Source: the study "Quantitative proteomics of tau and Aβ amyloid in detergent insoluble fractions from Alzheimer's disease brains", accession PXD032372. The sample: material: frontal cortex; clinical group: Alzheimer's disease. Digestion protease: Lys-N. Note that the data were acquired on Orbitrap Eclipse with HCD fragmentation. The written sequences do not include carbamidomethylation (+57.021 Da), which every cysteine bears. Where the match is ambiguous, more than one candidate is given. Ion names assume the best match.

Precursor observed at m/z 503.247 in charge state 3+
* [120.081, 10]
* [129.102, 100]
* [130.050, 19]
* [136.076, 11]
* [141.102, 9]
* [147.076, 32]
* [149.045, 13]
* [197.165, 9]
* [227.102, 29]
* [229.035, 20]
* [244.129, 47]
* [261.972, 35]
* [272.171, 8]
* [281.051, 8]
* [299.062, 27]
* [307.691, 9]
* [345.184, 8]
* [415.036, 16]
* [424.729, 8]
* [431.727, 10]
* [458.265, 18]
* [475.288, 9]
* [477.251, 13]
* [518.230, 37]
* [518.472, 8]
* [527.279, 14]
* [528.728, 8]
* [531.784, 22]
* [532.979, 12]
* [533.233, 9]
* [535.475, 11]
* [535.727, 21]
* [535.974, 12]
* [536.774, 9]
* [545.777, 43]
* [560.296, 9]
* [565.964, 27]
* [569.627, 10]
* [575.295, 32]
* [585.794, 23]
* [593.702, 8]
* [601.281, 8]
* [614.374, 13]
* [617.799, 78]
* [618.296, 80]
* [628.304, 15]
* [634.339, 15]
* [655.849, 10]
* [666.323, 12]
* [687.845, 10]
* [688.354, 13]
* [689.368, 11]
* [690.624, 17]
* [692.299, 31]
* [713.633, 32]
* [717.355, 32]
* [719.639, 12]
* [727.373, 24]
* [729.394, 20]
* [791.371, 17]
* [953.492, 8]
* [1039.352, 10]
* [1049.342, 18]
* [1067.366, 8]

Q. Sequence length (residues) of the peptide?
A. 13 amino acid residues.

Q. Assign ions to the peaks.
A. {"458.27": "b4", "560.30": "b9(2+)", "617.80": "b10(2+)", "618.30": "b5", "628.30": "y6-64", "666.32": "b11(2+)", "689.37": "a6", "692.30": "y6", "717.36": "b6", "727.37": "y7-64", "791.37": "y7"}

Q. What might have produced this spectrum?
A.
  KLTDCVVM[Oxidation]RDPAS, probability 99%

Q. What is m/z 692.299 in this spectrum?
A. The peak at m/z 692.299 is the ion y6, which here means the last 6 residues (MRDPAS), charge 1+.

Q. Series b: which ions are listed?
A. b4, b5, b6, b9, b10 and b11.

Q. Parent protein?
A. Heterogeneous nuclear ribonucleoproteins A2/B1 (HNRNPA2B1, P22626), residues 46 to 58.